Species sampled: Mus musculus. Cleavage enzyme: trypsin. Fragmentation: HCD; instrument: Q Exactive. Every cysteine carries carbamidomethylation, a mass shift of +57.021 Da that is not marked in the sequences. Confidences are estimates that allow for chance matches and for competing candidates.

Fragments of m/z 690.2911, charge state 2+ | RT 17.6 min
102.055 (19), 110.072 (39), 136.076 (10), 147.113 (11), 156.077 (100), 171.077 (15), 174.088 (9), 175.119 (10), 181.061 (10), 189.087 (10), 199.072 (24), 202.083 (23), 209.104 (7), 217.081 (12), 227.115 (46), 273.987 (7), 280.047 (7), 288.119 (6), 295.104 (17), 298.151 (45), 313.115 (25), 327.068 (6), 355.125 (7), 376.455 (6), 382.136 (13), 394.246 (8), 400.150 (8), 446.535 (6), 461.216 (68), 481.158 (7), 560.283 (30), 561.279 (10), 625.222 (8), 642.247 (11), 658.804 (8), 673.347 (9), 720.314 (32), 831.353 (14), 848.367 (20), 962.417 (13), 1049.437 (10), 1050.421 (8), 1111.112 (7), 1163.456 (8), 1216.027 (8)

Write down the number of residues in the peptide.
12 residues in total.

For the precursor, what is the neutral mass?
Applying (m/z − 1.00728) × 2 yields 1378.568 Da.

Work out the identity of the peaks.
m/z 102.06: a1
m/z 110.07: imm H
m/z 136.08: imm Y
m/z 156.08: y1
m/z 174.09: SN-CO internal
m/z 189.09: a2
m/z 199.07: b2-H2O
m/z 202.08: SN internal
m/z 209.10: y2-H2O
m/z 217.08: b2
m/z 227.12: y2
m/z 298.15: y3
m/z 313.12: b3-H2O
m/z 400.15: b4-H2O
m/z 461.22: y4
m/z 560.28: y5
m/z 642.25: b6-H2O
m/z 720.31: y6
m/z 831.35: y7-NH3
m/z 848.37: y7
m/z 962.42: y8
m/z 1049.44: y9

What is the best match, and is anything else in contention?
ESNSNQCVYAAH
Certainty: firm, 99%

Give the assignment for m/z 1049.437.
m/z 1049.437: y9, the last 9 residues (SNQCVYAAH), charge 1+.